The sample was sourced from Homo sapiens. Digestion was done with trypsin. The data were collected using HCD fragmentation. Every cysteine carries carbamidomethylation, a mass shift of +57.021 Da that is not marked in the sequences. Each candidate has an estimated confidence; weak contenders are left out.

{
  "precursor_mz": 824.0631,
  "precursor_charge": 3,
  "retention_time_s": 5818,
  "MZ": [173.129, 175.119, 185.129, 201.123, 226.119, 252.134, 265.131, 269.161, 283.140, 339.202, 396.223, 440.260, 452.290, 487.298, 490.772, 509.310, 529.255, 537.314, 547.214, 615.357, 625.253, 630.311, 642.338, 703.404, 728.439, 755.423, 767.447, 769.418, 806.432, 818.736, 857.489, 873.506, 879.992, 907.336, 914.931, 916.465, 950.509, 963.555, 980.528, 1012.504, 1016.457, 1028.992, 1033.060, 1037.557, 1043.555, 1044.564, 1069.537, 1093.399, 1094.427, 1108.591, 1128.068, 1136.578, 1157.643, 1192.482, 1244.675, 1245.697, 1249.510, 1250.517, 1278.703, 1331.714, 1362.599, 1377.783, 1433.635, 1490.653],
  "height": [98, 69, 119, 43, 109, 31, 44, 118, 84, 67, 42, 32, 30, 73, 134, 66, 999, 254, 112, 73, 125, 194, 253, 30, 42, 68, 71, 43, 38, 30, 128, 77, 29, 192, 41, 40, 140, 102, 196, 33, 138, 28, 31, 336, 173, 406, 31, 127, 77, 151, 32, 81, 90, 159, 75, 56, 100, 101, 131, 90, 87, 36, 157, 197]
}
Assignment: RCDSDCLWVGLAGPQILPPCR
Reliability: 99%
Mods: only the fixed ones
Theoretical neutral mass: 2469.1715 Da
Backbone bonds with an ion: 11 of 20
Protein: DNA damage-binding protein 2 (DDB2, Q92466)
Position in protein: 47-67
Protein's organism: Homo sapiens
Neutral mass: 2469.167 Da
Order not fixed by the main ion series: R1-L7, P14-Q15, P18-C20
Fragment assignments: 175.119 = y1+; 529.255 = y4+; 265.131 = y4++; 642.338 = y5+; 755.423 = y6+; 980.528 = y8+; 490.772 = y8++; 1037.557 = y9+; 1108.591 = y10+; 1278.703 = y12+; 1377.783 = y13+; 907.336 = b7+; 547.214 = b8++; 1192.482 = b9+; 1249.510 = b10+; 625.253 = b10++; 1362.599 = b11+; 1433.635 = b12+; 1490.653 = b13+; 914.931 = b16++; 185.129 = int. LA; 226.119 = int. PQ; 283.140 = int. GPQ; 339.202 = int. PQI; 396.223 = int. GPQI; 452.290 = int. PQIL; 1250.517 = b10+ isotope